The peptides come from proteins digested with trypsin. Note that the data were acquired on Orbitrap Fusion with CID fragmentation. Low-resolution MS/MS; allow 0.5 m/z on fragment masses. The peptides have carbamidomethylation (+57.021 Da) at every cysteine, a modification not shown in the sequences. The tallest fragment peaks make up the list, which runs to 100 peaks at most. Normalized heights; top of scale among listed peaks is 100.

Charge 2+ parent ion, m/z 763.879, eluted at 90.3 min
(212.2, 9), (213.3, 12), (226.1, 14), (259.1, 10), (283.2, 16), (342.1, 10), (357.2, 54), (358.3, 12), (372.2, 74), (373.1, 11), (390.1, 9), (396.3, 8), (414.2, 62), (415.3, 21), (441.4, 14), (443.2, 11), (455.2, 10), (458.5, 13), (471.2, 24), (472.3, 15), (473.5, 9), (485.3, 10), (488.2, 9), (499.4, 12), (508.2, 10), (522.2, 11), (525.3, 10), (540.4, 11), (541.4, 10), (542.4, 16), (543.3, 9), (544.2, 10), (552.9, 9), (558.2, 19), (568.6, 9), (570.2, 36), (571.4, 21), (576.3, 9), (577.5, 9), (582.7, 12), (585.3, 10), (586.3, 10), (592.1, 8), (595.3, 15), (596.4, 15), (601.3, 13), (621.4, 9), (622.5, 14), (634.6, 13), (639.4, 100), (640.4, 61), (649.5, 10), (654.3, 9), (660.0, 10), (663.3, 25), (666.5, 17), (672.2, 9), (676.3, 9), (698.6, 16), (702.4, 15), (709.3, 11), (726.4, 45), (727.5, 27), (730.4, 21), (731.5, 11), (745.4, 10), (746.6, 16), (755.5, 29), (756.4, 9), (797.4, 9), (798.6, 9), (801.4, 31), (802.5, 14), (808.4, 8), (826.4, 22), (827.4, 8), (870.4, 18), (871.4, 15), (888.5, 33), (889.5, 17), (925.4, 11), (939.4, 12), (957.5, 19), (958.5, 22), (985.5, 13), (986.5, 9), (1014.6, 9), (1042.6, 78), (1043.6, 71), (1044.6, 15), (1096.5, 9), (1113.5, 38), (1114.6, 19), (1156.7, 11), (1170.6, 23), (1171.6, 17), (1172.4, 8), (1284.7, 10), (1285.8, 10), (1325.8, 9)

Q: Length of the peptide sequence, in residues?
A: 15 residues long.

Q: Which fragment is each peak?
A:
y4+ 357.2
y5+ 414.2
y7+ 639.4
y8+ 726.4
y9+ 797.4
y10+ 957.5
b2+ 213.3
b3+ 342.1
b4+ 471.2
b5+ 570.2
b6+ 730.4
b7+ 801.4
b8+ 888.5
b9+ 985.5
b10+ 1113.5
b11+ 1170.6
y6-NH3+ 525.3
y8-NH3+ 709.3
y10-H2O+ 939.4
b8-H2O+ 870.4
b10-NH3+ 1096.5
a4+ 443.2
a6+ 702.4
y6+ or a5+ 542.4
y4+ M+1 358.3
y5+ M+1 415.3
y8+ M+1 727.5
b6+ M+1 731.5
b7+ M+1 802.5
b8+ M+1 889.5
b9+ M+1 986.5
b10+ M+1 1114.6
b11+ M+1 1171.6

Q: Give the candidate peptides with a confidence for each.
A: VLEEVCASPQGPGAL, firm

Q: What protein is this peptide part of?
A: RRP12-like protein (RRP12, Q5JTH9), residues 794 to 808.